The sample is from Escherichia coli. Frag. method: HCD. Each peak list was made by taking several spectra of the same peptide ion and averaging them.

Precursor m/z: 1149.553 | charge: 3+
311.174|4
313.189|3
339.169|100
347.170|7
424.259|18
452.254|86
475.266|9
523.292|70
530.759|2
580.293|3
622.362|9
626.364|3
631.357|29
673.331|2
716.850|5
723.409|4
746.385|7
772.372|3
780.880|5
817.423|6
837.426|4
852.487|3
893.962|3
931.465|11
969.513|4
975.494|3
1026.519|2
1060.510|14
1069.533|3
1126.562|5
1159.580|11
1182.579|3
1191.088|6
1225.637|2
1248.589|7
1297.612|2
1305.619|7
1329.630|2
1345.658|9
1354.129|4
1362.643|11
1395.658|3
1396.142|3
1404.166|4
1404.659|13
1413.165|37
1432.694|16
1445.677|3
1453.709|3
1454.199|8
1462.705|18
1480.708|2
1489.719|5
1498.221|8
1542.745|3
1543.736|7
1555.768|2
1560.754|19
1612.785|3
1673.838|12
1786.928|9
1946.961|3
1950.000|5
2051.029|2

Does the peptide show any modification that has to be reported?
Yes (cyclisation to pyroglutamate on Q1).

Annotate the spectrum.
347.17,y3 +DGR
475.27,y4 +K
631.36,y6 +GV
746.39,y7 +D
817.42,y8 +A
931.47,y9 +N
1060.51,y10 +E
530.76,y10++
1159.58,y11 +V
580.29,y11++
1345.66,y12 +W
673.33,y12++
1432.69,y13 +S
716.85,y13++
1560.75,y14 +Q
780.88,y14++
1673.84,y15 +I
1786.93,y16 +L
893.96,y16++
1950.00,y17 +Y
975.49,y17++
2051.03,y18 +T
1069.53,y19++ +S
1126.56,y20++ +N
1191.09,y21++ +E
1248.59,y22++ +D
1305.62,y23++ +N
1362.64,y24++ +N
1413.17,y25++ +T
1462.71,y26++ +V
1498.22,y27++ +A
339.17,b3 +Q(pyro)VQ
452.25,b4 +L
523.29,b5 +A
622.36,b6 +V
723.41,b7 +T
1542.75,y14-H2O
1543.74,y14-NH3
772.37,y14-NH3++
1182.58,y21-NH3++
1354.13,y24-NH3++
1404.17,y25-H2O++
1404.66,y25-NH3++
311.17,a3
424.26,a4
313.19,int(QLA)

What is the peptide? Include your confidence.
Q(pyro)VQLAVTNNDENSTYLIQSWVENADGVKDGR
ID confidence: confident

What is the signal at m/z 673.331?
The m/z 673.331 peak is y12++, meaning the last 12 residues (WVENADGVKDGR), charge 2+.

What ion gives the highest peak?
The peak at m/z 339.169 is the ion b3, which here means the first 3 residues (QVQ), charge 1+.

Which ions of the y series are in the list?
y3, y4, y6, y7, y8, y9, y10, y11, y12, y13, y14, y15, y16, y17, y18, y19, y20, y21, y22, y23, y24, y25, y26 and y27.

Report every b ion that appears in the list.
b3, b4, b5, b6 and b7.